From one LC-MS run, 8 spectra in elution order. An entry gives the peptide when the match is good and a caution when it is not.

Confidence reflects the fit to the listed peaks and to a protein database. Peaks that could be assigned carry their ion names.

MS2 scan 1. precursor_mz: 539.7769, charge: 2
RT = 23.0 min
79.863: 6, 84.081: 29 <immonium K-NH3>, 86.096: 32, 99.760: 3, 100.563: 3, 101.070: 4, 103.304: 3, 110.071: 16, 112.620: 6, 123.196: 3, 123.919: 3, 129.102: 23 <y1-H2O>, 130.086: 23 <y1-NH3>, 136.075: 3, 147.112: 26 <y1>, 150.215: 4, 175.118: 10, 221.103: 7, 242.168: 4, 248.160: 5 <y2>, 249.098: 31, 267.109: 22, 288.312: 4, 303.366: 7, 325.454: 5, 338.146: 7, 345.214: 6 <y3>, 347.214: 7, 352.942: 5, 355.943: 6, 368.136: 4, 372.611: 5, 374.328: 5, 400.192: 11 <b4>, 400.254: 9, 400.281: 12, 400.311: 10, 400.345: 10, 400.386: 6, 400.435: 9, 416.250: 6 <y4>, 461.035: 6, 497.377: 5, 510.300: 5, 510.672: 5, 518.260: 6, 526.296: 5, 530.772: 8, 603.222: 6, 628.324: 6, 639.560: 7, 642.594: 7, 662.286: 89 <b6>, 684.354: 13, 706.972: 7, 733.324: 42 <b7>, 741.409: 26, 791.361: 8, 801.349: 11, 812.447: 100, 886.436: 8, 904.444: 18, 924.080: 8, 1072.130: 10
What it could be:
1. RGADFDAPTK picked at isotope +1 (highly likely)

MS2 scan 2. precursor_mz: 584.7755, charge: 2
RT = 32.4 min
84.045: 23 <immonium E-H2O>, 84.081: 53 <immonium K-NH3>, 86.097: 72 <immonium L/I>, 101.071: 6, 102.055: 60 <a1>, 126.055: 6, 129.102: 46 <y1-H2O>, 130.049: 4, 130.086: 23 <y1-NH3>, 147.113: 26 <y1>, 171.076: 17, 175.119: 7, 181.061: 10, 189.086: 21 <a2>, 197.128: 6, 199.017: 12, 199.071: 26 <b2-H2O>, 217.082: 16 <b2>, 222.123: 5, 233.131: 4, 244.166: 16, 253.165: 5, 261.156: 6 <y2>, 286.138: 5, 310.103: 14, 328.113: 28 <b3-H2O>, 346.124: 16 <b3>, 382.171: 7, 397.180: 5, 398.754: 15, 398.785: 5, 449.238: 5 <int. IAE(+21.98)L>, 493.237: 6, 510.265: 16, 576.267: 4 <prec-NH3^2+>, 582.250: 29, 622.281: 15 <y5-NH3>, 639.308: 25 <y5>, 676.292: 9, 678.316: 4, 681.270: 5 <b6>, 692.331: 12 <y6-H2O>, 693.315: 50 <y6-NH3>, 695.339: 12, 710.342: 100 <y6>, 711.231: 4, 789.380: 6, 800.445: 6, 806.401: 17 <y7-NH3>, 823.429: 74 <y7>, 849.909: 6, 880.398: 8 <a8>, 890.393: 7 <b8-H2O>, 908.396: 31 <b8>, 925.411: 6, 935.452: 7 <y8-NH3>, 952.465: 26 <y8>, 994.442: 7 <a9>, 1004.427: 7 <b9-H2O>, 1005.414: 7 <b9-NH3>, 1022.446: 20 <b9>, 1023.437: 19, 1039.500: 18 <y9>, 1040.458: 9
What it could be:
1. ESEIAELNNK and a sodium ion in place of a proton (+21.982 Da), position not fixed by the fragments (highly likely)

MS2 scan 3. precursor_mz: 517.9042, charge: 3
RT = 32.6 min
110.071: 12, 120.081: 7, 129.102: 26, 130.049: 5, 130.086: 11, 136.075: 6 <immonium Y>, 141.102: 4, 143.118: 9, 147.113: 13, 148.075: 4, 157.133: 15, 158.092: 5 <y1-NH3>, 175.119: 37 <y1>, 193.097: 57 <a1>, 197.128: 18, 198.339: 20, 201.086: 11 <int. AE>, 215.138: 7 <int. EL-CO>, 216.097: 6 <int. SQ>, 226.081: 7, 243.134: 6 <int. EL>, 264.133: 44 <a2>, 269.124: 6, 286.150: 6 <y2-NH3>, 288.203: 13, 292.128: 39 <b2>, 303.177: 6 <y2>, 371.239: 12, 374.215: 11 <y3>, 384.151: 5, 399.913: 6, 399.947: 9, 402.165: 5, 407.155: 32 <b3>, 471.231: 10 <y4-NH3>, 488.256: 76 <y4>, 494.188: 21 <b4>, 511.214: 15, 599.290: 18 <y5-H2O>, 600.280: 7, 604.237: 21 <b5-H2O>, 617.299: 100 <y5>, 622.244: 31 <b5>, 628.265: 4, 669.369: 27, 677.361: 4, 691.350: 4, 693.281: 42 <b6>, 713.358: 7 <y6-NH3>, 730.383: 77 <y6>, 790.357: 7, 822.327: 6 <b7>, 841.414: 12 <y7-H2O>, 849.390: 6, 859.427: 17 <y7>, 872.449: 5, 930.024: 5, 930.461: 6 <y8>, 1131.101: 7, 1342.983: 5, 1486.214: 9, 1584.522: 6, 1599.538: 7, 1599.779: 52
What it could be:
1. (+57.02)-YADSQAELENAQR (more likely than not)

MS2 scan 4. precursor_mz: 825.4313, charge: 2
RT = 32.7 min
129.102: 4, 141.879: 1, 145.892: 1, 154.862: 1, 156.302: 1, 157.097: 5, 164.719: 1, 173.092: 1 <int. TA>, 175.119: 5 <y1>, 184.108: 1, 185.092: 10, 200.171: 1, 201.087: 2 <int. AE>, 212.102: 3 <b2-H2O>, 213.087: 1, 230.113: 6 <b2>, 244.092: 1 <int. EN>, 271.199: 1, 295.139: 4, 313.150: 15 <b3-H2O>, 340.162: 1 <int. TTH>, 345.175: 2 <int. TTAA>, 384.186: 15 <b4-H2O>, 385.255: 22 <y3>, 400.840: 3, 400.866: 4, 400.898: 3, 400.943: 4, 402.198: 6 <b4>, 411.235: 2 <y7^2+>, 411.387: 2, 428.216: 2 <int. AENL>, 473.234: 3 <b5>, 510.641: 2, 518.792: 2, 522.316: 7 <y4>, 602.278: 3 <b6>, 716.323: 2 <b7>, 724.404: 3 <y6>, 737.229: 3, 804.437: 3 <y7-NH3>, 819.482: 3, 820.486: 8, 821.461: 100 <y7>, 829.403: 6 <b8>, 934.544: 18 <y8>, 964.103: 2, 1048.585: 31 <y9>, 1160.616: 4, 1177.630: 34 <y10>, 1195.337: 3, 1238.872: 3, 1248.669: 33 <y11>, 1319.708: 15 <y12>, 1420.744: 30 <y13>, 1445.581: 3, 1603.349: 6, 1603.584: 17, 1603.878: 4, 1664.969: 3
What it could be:
1. (+57.02)-ATTAAENLPTTHPIR (more likely than not)

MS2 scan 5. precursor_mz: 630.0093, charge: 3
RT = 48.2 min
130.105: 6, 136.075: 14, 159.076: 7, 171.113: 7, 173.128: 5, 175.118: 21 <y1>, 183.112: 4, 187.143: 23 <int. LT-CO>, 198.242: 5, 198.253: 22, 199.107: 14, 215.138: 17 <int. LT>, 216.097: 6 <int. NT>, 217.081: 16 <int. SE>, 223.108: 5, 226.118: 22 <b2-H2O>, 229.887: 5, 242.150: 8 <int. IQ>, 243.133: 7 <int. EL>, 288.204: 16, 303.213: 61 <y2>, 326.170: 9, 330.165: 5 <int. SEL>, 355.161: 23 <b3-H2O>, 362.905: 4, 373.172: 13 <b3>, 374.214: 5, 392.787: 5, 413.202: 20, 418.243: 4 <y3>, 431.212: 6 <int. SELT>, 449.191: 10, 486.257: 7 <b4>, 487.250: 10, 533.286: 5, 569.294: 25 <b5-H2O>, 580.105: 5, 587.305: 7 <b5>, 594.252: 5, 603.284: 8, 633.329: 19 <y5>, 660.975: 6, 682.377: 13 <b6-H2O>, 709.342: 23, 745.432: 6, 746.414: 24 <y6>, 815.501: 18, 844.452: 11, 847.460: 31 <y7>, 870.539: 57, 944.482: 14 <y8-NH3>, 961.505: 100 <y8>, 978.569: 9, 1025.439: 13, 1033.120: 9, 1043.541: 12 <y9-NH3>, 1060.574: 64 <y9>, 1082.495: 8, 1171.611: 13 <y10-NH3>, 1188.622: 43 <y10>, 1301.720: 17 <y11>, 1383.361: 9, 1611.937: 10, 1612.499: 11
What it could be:
1. (+57.02)-VSELTIQVNTLTNDKR (more likely than not)

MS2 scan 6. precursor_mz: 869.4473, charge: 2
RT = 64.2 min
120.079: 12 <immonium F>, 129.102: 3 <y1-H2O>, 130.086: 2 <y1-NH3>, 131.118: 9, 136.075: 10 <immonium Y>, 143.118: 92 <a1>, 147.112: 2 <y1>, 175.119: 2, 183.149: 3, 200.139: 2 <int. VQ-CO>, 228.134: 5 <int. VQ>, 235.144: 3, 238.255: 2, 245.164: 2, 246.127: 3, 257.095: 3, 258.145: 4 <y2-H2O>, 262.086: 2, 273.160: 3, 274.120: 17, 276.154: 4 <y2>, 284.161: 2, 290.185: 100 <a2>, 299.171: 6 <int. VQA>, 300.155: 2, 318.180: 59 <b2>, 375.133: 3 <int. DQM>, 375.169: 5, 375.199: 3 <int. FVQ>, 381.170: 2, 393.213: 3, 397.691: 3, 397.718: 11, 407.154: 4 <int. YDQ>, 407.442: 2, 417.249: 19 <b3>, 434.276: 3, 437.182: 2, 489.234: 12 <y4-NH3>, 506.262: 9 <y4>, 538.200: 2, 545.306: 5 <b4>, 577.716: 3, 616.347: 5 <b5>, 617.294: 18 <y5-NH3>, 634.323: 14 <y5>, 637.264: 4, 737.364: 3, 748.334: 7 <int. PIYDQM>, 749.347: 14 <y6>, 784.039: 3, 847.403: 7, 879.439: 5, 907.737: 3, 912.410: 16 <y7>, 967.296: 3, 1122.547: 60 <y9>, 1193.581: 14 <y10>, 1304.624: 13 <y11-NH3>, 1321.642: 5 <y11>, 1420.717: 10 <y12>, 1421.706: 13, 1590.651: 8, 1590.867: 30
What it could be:
1. (+57.02)-IFVQAPIYDQMVEK (more likely than not)

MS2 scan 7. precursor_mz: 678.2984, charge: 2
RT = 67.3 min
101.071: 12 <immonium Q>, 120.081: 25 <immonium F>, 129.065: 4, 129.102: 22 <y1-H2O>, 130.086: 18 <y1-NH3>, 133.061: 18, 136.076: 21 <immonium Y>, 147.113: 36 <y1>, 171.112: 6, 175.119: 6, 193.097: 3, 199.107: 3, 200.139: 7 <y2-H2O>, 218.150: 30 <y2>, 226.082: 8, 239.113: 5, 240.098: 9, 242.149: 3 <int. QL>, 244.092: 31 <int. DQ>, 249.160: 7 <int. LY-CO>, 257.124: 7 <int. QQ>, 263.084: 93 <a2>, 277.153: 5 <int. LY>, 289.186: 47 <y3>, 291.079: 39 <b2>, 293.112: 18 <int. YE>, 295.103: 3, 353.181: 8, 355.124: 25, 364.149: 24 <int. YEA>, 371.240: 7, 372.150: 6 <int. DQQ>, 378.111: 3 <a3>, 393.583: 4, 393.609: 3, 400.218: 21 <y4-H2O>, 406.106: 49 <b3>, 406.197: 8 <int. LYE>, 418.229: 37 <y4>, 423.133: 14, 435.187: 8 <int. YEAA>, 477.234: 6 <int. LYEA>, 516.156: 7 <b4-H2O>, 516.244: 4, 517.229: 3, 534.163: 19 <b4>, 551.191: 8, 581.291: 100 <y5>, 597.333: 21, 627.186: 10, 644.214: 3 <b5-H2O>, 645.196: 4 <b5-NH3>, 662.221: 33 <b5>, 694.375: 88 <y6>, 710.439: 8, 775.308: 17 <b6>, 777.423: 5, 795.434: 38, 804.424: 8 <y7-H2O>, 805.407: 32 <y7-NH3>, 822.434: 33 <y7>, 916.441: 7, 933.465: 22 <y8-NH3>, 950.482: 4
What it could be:
1. C(+39.99)FDQQLYEAAK (more likely than not)

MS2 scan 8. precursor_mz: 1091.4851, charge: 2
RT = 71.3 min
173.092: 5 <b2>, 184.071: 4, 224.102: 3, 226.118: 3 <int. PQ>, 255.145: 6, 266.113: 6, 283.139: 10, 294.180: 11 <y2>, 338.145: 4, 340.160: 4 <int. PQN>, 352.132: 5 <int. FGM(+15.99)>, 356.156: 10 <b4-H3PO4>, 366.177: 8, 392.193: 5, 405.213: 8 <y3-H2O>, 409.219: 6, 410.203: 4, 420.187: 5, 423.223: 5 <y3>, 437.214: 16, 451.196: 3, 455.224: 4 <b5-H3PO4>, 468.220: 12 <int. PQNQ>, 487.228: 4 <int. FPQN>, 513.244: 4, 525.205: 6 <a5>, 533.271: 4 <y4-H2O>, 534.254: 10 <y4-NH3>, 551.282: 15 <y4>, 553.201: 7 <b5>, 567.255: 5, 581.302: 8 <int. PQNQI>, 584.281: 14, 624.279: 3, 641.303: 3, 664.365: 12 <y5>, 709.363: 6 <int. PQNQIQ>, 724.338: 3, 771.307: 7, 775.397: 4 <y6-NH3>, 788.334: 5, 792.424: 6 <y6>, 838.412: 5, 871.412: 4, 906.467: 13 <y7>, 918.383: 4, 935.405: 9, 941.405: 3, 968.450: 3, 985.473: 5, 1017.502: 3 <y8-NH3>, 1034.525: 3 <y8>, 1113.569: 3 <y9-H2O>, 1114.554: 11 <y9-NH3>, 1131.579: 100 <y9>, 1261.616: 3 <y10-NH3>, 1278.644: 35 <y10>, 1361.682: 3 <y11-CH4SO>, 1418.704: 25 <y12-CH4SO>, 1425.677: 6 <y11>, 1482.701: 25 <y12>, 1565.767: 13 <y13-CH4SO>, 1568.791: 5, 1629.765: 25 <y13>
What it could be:
1. ATS(+79.97)NVFGM(+15.99)FPQNQIQEFK (highly likely)

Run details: Species of origin: Schistosoma mansoni. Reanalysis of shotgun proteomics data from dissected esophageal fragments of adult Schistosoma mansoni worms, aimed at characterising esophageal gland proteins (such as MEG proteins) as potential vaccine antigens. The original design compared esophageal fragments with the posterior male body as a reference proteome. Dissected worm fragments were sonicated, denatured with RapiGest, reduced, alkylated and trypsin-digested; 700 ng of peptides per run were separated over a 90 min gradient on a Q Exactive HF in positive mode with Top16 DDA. Sample conditions: material: esophageal fragment of adult worm; time: adult, 45 days after mouse infection. Protein digestion was performed with trypsin. Instrument = Q Exactive HF.